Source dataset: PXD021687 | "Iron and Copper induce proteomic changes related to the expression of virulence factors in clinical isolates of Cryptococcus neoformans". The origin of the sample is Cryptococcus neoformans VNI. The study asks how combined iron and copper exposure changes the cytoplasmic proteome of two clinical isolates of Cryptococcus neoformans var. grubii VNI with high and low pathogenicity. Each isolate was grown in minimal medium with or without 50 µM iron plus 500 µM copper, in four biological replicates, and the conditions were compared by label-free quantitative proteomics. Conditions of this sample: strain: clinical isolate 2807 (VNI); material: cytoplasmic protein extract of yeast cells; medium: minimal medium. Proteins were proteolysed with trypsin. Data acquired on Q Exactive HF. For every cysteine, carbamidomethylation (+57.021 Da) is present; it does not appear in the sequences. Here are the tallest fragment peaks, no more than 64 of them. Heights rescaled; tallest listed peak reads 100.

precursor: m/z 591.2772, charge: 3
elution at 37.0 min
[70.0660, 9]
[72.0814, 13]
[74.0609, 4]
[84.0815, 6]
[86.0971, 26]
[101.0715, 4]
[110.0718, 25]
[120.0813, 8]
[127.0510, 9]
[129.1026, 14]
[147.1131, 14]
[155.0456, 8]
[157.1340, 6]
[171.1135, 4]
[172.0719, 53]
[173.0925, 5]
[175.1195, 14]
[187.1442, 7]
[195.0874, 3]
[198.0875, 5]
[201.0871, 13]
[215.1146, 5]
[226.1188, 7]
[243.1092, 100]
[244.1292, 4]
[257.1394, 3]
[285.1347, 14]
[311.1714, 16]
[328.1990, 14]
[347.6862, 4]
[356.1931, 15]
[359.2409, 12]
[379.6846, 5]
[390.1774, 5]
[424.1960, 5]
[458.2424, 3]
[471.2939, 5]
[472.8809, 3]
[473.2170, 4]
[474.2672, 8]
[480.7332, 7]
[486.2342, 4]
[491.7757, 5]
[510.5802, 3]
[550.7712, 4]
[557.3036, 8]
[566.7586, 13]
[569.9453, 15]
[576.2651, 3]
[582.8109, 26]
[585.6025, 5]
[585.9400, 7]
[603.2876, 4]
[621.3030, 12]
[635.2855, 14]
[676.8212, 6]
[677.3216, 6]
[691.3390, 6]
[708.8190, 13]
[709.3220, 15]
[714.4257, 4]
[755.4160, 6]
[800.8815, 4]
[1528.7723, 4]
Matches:
- GNAIFHGDTTHM(ox)DAIR (0.99)
Elemental formula: C74H114N24O25S; Theoretical neutral mass: 1770.8108 Da; Precursor mass error: -0.6 ppm; Share of listed intensity explained: 68%; Cleavages seen: 11 of 15; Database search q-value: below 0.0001; Source protein: 2,3-bisphosphoglycerate-independent phosphoglycerate mutase (CNAG_06900, J9VL33); Protein positions: 43-58; Neutral mass: 1770.810 Da; Order taken from the database: G1-N2, G7-D8, A14-I15
Assigned peaks: 175.12 y1, 359.24 y3, 474.27 y4, 621.30 y5, 379.68 y6(2+), 480.73 y8(2+), 566.76 y10(2+), 635.29 y11(2+), 708.82 y12(2+), 510.58 y13(3+), 800.88 y14(2+), 172.07 b2, 243.11 b3, 356.19 b4, 576.27 b11(2+), 557.30 y5-CH4SO, 603.29 y5-H2O, 347.69 y6-CH4SO(2+), 676.82 y12-CH4SO(2+), 155.05 b2-NH3, 486.23 b5-NH3, 215.11 a3, 328.20 a4, 569.95 prec-CH4SO(3+), 585.60 prec-NH3(3+), 195.09 internal-HG, 257.14 internal-FH-CO, 285.13 internal-FH, 74.06 imm. T, 86.10 imm. L/I, 110.07 imm. H, 120.08 imm. F, 585.94 prec-NH3(3+) isotope, 677.32 y12-CH4SO(2+) isotope, 709.32 y12(2+) isotope